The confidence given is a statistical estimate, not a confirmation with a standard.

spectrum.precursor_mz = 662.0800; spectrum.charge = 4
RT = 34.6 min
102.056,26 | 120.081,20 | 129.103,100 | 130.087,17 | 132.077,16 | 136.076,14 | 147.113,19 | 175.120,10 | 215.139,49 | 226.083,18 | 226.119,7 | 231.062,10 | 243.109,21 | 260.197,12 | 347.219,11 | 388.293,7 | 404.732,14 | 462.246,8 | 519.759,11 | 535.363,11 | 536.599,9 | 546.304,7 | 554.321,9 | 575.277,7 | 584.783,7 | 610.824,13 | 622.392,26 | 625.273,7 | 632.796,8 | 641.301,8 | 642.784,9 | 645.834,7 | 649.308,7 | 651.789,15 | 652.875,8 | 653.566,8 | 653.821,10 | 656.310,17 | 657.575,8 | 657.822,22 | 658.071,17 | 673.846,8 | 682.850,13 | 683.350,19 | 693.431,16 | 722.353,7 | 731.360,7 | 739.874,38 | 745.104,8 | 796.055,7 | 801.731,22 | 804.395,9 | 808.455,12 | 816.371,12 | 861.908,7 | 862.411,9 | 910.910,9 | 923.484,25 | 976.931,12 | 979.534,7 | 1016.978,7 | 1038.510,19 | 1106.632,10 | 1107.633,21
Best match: NQKNKPGPNIESGNEDDDASFKIK
Est. probability: 90%
Other candidates: nothing close
Elemental formula: C111H177N33O42 | Mass error: +6.8 ppm | Share of listed intensity explained: 70% | Cleavages seen: 15 of 23 | Measured neutral mass: 2644.291 Da | Residues whose order the peaks leave open: N1-Q2, K3-K5, P6-I10, S12-G13
Ions assigned: 102.056 -> immonium E; 120.081 -> immonium F; 129.103 -> y1-H2O; 130.087 -> y1-NH3; 147.113 -> y1; 226.083 -> b2-NH3; 231.062 -> internal DD; 243.109 -> b2; 260.197 -> y2; 347.219 -> y6++; 388.293 -> y3; 404.732 -> y7++; 462.246 -> y8++; 519.759 -> y9++; 535.363 -> y4; 536.599 -> b15+++; 546.304 -> b10++; 575.277 -> y10-H2O++; 610.824 -> b11++; 622.392 -> y5; 641.301 -> y11++; 657.575 -> precursor-H2O++++; 657.822 -> precursor-NH3++++; 658.071 -> precursor-NH3++++ isotope; 673.846 -> b13-H2O++; 682.850 -> b13++; 683.350 -> b13++ isotope; 693.431 -> y6; 731.360 -> b14-NH3++; 739.874 -> b14++; 801.731 -> y22+++; 804.395 -> b15++; 808.455 -> y7; 861.908 -> b16++; 862.411 -> b16++ isotope; 910.910 -> b17-NH3++; 923.484 -> y8; 976.931 -> b18++; 1016.978 -> y19++; 1038.510 -> y9

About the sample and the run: Organism(s): Homo sapiens. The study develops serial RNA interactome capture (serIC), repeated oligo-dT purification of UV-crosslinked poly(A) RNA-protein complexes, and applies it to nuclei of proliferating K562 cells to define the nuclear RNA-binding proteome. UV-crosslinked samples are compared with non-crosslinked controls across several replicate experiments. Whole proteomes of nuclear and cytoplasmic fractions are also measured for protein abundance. Conditions of this sample: strain: K562; material: cytoplasmic fraction; extract: total protein; method: nanoLC-MS/MS Q Exactive Plus, data-dependent. Enzyme: trypsin. Acquired with HCD fragmentation.